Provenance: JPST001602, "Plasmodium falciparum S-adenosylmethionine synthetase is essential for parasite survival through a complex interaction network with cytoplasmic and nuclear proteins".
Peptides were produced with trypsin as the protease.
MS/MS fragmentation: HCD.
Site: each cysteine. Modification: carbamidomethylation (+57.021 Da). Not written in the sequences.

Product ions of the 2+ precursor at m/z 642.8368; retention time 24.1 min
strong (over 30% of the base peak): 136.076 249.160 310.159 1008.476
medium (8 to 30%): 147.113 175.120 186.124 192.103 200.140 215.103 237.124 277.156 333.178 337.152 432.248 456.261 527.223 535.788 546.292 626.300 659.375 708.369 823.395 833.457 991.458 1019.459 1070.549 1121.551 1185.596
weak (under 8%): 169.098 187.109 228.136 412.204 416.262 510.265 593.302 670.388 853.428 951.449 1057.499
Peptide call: VDGK(+226.08)INVGEK [good]
Modified residues: biotinylation on K4
Chemical formula: C55H93N15O18S
Calculated monoisotopic mass: 1283.6544 Da
Mass error: +3.6 ppm
Explained intensity: 23%
Bond coverage: 7 of 9
Measured neutral mass: 1283.659 Da
Order not fixed by the main ion series: G3-K4, G8-E9
Identified fragments:
mz,ion
147.113,y1
187.109,a2
215.103,b2
333.178,y3
432.248,y4
535.788,y8²⁺
546.292,y5
593.302,y9²⁺
626.300,b4
659.375,y6
853.428,b6
1185.596,y9